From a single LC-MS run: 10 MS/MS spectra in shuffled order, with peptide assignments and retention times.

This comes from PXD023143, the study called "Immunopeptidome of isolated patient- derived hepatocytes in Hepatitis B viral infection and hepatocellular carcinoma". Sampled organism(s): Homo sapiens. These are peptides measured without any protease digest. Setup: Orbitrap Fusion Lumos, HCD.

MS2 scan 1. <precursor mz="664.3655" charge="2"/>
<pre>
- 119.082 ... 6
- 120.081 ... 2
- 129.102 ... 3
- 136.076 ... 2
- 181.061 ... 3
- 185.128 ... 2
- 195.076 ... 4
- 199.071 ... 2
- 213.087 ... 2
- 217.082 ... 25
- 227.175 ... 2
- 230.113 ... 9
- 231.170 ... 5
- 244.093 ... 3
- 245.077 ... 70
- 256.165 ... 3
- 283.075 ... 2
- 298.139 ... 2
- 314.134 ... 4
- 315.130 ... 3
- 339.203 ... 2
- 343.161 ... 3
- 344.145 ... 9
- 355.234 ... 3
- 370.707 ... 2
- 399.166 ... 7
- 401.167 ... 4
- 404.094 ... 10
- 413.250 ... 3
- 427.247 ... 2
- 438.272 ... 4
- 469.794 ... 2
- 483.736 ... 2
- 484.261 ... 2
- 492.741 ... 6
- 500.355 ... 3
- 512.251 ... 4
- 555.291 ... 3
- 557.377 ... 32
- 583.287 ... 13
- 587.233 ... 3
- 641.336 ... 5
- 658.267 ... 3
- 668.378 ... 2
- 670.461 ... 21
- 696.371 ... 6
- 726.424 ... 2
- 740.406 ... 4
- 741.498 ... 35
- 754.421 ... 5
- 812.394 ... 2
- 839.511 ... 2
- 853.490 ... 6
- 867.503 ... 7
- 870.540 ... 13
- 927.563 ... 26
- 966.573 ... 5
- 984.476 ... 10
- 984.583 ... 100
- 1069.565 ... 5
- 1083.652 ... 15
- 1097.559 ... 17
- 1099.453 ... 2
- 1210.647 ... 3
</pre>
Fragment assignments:
y(2): 231.170
y(4): 500.355
y(5): 557.377
y(6): 670.461
y(7): 741.498
y(8): 870.540
y(9): 927.563
y(10): 984.583
y(11): 1083.652
b(2): 245.077
b(3): 344.145
b(4): 401.167
b(6): 587.233
b(7): 658.267
b(10): 984.476
b(10)^2+: 492.741
b(11): 1097.559
b(12): 1210.647
y(10)-H2O: 966.573
b(10)-H2O^2+: 483.736
a(2): 217.082
a(11): 1069.565
internal AL: 185.128
internal LL: 227.175
internal GGE: 244.093
internal GGEA: 315.130
internal EVGG: 343.161
Candidate: DEVGGEALGRLLV (high)
RT: 79.1 min

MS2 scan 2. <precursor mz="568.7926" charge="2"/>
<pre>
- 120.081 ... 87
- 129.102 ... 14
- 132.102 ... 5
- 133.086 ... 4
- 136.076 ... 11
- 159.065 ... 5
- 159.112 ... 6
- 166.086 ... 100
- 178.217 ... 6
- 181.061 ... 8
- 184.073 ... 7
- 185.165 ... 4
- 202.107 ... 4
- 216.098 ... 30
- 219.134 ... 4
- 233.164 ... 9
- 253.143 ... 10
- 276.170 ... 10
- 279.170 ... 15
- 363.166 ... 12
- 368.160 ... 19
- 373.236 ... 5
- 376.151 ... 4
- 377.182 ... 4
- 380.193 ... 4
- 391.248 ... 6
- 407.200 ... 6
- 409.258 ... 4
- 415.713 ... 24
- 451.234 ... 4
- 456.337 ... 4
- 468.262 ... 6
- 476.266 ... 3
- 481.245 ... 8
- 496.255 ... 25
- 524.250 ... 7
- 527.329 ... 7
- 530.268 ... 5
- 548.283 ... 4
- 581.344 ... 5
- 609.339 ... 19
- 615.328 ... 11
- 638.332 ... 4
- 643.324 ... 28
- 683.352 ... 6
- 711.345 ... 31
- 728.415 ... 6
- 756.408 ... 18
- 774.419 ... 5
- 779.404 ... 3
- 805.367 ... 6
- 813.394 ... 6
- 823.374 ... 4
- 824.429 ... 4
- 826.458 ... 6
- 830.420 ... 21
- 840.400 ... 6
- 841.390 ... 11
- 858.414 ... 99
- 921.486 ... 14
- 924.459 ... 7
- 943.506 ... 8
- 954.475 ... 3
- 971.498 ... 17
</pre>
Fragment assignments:
y(1): 166.086
y(2): 279.170
y(6): 774.419
y(7): 921.486
b(2): 216.098
b(3): 363.166
b(5): 548.283
b(6): 711.345
b(7): 858.414
b(8): 971.498
b(5)-H2O: 530.268
b(7)-H2O: 840.400
b(7)-NH3: 841.390
b(8)-NH3: 954.475
a(6): 683.352
a(7): 830.420
a(8): 943.506
internal FK: 276.170
internal GYF: 368.160
internal GYFI: 481.245
internal FKGY: 496.255
immonium F: 120.081
immonium Y: 136.076
Candidate: SQFKGYFIF (high)
RT: 83.4 min

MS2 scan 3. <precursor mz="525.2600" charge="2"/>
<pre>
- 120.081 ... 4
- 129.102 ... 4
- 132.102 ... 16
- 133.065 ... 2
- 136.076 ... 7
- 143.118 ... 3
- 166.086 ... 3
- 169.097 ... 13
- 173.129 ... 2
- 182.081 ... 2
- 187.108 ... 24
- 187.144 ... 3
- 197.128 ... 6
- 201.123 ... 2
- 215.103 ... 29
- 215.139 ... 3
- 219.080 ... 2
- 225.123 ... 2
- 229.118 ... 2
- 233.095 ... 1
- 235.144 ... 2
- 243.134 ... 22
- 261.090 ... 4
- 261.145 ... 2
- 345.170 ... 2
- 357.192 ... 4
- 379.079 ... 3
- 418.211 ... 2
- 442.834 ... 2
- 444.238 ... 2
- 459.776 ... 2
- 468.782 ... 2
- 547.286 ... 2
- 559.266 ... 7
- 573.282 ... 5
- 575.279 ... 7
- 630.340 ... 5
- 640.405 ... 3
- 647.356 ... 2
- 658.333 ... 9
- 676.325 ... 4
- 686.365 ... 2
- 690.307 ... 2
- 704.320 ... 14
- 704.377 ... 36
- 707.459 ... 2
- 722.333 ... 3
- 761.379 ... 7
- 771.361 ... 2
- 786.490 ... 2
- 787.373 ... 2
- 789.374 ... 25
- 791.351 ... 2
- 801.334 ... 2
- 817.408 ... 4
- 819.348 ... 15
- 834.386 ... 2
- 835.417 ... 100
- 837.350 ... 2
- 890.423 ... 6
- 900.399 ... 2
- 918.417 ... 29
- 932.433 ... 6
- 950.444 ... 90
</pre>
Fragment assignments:
y(1): 132.102
y(2): 261.145
y(5): 647.356
y(6): 704.377
y(7): 835.417
y(7)^2+: 418.211
y(8): 950.444
b(2): 215.103
b(5): 559.266
b(6): 658.333
b(7): 789.374
b(8): 918.417
y(2)-H2O: 243.134
y(6)-H2O: 686.365
y(7)-H2O: 817.408
y(8)-H2O: 932.433
b(7)-H2O: 771.361
b(8)-H2O: 900.399
a(2): 187.108
a(6): 630.340
a(7): 761.379
a(8): 890.423
internal ME-CO: 233.095
internal ME: 261.090
internal MGR: 345.170
internal MGRV: 444.238
Candidate: VDMGRVMEL (high)
RT: 67.1 min

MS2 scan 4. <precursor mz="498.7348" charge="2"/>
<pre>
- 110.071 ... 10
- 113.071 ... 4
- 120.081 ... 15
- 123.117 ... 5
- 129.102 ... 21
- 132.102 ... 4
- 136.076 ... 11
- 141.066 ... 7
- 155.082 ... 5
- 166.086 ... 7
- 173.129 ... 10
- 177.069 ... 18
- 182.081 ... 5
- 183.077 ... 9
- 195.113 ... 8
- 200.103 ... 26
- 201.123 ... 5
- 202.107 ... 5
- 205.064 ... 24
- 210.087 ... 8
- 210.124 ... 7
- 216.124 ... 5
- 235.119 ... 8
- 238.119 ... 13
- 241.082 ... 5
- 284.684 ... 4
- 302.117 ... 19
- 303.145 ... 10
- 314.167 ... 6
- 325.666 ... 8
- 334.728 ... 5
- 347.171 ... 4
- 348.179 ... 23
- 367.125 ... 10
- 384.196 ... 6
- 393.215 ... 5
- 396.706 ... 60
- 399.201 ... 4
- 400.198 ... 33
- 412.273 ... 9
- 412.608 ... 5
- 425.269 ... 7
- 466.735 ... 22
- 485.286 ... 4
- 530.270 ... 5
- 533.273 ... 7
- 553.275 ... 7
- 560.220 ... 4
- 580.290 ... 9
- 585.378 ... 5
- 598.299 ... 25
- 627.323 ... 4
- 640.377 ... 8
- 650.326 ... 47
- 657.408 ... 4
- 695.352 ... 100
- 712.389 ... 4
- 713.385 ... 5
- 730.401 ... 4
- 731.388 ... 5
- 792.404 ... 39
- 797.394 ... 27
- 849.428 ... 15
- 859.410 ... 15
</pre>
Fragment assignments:
y(1): 166.086
y(2): 303.145
y(3): 400.198
y(5): 598.299
y(6): 695.352
y(6)^2+: 348.179
y(7): 792.404
y(7)^2+: 396.706
y(8): 849.428
b(2): 205.064
b(3): 302.117
y(5)-H2O: 580.290
b(2)-CH4SO: 141.066
b(3)-CH4SO: 238.119
b(6)-CH4SO: 533.273
a(2): 177.069
precursor-CH4SO^2+: 466.735
internal GP: 155.082
internal PP: 195.113
internal PH: 235.119
internal PPPT: 393.215
internal PPTPH: 530.270
internal PPPTPH: 627.323
immonium H: 110.071
immonium F: 120.081
Candidate: M(ox)GPPPTPHF (high)
RT: 49.7 min

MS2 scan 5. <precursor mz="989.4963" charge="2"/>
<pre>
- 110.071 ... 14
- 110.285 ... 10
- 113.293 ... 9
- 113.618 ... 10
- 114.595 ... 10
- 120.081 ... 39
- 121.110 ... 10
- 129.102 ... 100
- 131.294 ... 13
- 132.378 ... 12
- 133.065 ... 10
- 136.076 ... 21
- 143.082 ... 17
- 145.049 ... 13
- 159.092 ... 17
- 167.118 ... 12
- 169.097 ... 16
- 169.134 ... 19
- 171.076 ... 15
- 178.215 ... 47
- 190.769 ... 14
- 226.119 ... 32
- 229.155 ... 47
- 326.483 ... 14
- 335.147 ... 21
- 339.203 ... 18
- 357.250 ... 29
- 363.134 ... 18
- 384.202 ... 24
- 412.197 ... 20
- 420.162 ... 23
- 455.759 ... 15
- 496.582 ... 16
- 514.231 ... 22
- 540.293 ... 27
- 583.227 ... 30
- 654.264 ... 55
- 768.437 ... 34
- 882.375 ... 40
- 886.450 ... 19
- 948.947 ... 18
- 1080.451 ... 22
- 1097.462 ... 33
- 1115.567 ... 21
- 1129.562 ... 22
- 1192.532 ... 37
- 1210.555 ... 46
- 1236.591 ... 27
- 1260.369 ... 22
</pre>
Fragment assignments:
y(2): 229.155
y(3): 357.250
y(7): 768.437
b(4): 420.162
b(5): 583.227
b(6): 654.264
b(8): 882.375
b(10): 1097.462
b(11): 1210.555
y(10)-NH3^2+: 540.293
b(10)-NH3: 1080.451
b(11)-H2O: 1192.532
a(3): 335.147
internal PA: 169.097
internal PAG: 226.119
internal LPAG: 339.203
internal PAGW: 412.197
immonium H: 110.071
immonium Y: 136.076
immonium W: 159.092
Candidate: (pyro)-QNHGYALDNTLPAGWKPL (high)
RT: 78.7 min

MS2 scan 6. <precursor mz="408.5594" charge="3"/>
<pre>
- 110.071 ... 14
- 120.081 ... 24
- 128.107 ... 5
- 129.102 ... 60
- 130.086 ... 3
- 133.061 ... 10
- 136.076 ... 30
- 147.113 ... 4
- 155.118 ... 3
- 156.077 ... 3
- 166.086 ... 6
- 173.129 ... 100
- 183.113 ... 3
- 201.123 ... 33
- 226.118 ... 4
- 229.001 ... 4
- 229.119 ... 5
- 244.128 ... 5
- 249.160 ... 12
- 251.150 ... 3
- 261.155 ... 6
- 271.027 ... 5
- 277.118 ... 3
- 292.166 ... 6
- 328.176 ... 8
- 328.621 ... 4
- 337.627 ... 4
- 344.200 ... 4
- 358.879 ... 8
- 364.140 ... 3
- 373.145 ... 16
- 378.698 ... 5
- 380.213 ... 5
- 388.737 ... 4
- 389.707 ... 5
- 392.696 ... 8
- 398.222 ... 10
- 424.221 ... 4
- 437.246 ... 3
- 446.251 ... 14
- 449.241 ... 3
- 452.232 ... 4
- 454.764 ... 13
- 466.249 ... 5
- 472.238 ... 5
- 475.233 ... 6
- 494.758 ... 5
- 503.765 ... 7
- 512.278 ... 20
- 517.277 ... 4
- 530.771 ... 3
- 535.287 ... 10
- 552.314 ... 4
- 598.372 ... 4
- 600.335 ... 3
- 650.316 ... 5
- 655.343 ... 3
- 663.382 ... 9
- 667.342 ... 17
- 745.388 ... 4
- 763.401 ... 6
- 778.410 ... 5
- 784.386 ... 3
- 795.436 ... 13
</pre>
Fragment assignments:
y(1): 133.061
y(2): 261.155
y(3): 424.221
y(4): 552.314
y(5): 667.342
y(6): 795.436
y(6)^2+: 398.222
y(7)^2+: 454.764
y(8)^2+: 512.278
b(2): 201.123
y(2)-NH3: 244.128
y(4)-NH3: 535.287
y(5)-NH3: 650.316
y(6)-NH3: 778.410
y(6)-NH3^2+: 389.707
y(7)-NH3^2+: 446.251
y(8)-NH3^2+: 503.765
b(2)-H2O: 183.113
a(2): 173.129
internal ID: 229.119
internal KY: 292.166
internal DLKD: 472.238
immonium Y: 136.076
Candidate: SIDLKDKYKN (high)
RT: 30.6 min

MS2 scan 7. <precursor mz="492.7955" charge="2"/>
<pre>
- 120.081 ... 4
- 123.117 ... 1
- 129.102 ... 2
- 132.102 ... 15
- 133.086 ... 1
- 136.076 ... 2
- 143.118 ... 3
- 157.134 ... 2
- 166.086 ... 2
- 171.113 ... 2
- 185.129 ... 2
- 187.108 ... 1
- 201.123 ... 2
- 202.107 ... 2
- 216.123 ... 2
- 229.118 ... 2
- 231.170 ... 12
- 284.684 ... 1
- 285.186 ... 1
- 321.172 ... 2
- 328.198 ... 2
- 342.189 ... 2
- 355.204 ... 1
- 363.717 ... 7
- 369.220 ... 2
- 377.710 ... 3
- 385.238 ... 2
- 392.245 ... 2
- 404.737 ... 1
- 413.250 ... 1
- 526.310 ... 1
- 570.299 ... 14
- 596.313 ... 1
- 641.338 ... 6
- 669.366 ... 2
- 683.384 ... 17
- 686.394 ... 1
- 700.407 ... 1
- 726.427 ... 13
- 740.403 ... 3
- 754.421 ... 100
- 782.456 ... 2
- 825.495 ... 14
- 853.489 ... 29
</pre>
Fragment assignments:
y(1): 132.102
y(2): 231.170
b(3): 342.189
b(5): 570.299
b(6): 683.384
b(7): 754.421
b(7)^2+: 377.710
b(8): 853.489
a(7): 726.427
a(8): 825.495
internal AV-CO: 143.118
internal LA-CO: 157.134
internal AV: 171.113
internal LA: 185.129
internal ID-CO: 201.123
internal ID: 229.118
Candidate: GQRIDLAVL (high)
RT: 67.9 min

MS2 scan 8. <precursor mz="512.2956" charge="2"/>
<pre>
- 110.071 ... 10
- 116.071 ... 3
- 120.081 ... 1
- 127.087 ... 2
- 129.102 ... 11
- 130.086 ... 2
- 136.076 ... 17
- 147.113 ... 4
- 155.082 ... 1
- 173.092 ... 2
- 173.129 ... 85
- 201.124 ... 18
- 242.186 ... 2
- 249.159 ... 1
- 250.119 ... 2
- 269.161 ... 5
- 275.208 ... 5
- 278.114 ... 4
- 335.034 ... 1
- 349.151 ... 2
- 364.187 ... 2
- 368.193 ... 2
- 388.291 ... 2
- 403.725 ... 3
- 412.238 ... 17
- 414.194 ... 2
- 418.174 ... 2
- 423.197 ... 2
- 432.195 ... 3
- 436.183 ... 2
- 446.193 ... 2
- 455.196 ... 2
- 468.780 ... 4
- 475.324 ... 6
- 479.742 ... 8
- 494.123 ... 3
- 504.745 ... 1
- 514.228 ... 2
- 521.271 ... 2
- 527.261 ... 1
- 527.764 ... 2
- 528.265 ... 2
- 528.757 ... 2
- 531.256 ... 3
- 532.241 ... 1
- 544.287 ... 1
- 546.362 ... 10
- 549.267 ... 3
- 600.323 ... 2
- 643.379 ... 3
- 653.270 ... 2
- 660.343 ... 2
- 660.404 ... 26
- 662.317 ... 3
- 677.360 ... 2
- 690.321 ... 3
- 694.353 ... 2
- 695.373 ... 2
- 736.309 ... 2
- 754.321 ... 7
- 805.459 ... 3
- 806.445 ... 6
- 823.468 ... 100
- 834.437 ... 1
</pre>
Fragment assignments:
y(1): 147.113
y(2): 275.208
y(3): 388.291
y(4): 475.324
y(5): 546.362
y(6): 660.404
y(7): 823.468
y(7)^2+: 412.238
y(8)^2+: 468.780
b(2): 201.124
b(3): 364.187
b(5): 549.267
y(1)-H2O: 129.102
y(1)-NH3: 130.086
y(6)-NH3: 643.379
y(7)-H2O: 805.459
y(7)-NH3: 806.445
y(7)-NH3^2+: 403.725
b(5)-H2O: 531.256
b(5)-NH3: 532.241
a(2): 173.129
a(5): 521.271
internal LK: 242.186
internal YN-CO: 250.119
internal YN: 278.114
internal YNA: 349.151
internal YNAS: 436.183
immonium Y: 136.076
Candidate: SIYNASLKK (high)
RT: 33.1 min

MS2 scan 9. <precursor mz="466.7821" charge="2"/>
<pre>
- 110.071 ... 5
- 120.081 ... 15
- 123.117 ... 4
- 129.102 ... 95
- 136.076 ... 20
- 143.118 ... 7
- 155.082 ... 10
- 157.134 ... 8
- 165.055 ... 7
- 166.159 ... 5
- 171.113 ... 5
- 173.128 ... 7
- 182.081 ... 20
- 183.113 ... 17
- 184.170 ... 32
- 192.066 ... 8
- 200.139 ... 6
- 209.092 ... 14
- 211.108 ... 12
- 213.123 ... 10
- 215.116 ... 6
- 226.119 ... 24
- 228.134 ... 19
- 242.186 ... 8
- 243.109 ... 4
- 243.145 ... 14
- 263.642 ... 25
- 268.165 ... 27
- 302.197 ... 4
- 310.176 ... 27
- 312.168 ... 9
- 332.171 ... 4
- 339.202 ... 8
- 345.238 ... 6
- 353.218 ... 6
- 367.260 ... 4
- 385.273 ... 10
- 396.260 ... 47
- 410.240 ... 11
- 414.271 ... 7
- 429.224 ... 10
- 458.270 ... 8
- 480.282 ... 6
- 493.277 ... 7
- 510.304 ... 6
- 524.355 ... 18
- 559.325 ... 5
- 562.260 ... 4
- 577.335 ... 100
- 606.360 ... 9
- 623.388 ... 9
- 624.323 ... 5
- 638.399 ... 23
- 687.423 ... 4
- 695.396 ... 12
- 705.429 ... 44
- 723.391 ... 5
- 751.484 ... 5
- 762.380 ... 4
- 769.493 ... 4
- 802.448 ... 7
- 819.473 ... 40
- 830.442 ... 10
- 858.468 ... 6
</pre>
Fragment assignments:
y(1): 182.081
y(2): 310.176
y(4): 480.282
y(5): 577.335
y(6): 705.429
y(6)^2+: 353.218
y(7): 819.473
y(7)^2+: 410.240
b(2): 228.134
b(5): 510.304
b(6): 623.388
b(7): 751.484
y(7)-NH3: 802.448
b(2)-NH3: 211.108
b(3)-NH3: 339.202
b(5)-NH3: 493.277
b(6)-NH3: 606.360
a(2): 200.139
precursor-NH3^2+: 458.270
internal PGL: 268.165
internal KPGL: 396.260
immonium Y: 136.076
Candidate: LNKPGLKY (high)
RT: 41.4 min

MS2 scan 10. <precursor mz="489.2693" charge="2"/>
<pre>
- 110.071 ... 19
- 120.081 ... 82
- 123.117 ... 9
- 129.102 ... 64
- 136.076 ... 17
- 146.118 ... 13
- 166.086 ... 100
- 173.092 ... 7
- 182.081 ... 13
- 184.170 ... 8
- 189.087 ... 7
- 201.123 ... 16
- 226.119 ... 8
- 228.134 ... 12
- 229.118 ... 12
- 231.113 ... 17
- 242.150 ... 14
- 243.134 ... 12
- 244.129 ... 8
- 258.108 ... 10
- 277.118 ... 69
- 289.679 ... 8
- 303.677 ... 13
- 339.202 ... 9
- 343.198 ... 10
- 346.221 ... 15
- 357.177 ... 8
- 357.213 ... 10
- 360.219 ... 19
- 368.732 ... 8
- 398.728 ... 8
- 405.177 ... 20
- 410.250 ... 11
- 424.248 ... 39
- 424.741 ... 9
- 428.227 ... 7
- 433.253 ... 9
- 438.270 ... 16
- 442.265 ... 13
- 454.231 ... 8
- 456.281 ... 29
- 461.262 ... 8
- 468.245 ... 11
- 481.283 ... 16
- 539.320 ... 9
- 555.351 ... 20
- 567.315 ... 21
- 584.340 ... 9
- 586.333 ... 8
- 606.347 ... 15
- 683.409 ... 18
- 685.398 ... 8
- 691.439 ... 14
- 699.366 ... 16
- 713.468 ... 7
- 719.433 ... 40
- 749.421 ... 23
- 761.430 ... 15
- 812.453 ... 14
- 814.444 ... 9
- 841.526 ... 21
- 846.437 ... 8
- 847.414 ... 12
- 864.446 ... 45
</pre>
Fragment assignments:
y(1): 166.086
y(6): 749.421
y(7): 864.446
b(2): 229.118
b(3): 357.213
b(4): 456.281
b(5): 555.351
b(6): 683.409
b(7): 812.453
y(2)-H2O: 277.118
y(3)-H2O: 405.177
y(7)-H2O: 846.437
y(7)-NH3: 847.414
b(3)-H2O: 339.202
b(4)-H2O: 438.270
a(2): 201.123
internal VQ: 228.134
internal DK: 244.129
internal QE: 258.108
internal DKV: 343.198
internal VQE: 357.177
internal DKVV: 442.265
immonium F: 120.081
Candidate: IDKVVQEF (high)
RT: 51.7 min